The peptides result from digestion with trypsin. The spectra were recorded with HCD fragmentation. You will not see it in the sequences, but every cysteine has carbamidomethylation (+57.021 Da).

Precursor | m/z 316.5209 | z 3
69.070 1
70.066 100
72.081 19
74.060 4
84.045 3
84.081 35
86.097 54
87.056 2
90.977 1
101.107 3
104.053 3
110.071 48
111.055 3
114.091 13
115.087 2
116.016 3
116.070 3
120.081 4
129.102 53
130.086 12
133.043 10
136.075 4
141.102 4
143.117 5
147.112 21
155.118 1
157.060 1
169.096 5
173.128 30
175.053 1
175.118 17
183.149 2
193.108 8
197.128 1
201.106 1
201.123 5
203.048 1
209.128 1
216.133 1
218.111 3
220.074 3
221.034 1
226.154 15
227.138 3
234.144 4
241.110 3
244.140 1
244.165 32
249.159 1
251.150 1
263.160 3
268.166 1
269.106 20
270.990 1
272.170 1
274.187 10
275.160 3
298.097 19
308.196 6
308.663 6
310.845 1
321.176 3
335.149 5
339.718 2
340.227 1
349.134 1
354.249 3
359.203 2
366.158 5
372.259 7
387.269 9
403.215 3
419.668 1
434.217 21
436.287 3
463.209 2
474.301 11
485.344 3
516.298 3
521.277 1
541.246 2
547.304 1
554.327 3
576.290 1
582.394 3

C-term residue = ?
Residue: lysine (K).

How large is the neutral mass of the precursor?
Neutral mass: 946.541 Da; formula: (m/z − 1.00728) × 3.

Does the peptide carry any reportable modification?
No, nothing to report.

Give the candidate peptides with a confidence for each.
HMPPLKPK - very high

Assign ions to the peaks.
y1+ (147.112) | y1++ (74.060) | y2+ (244.165) | y3+ (372.259) | y4+ (485.344) | y5+ (582.394) | y6++ (340.227) | b2+ (269.106) | b3+ (366.158) | b4+ (463.209) | b5+ (576.290) | y1-H2O+ (129.102) | y1-NH3+ (130.086) | y2-H2O+ (226.154) | y2-NH3+ (227.138) | y3-H2O+ (354.249) | a2+ (241.110) | precursor-NH3+++ (310.845) | internal-PPL (308.196) | internal-PPLK (436.287) | Imm-P (70.066) | Imm-K-NH3 (84.081) | Imm-L/I (86.097) | Imm-K (101.107) | Imm-M (104.053) | Imm-H (110.071)

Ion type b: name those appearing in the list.
b2, b3, b4 and b5.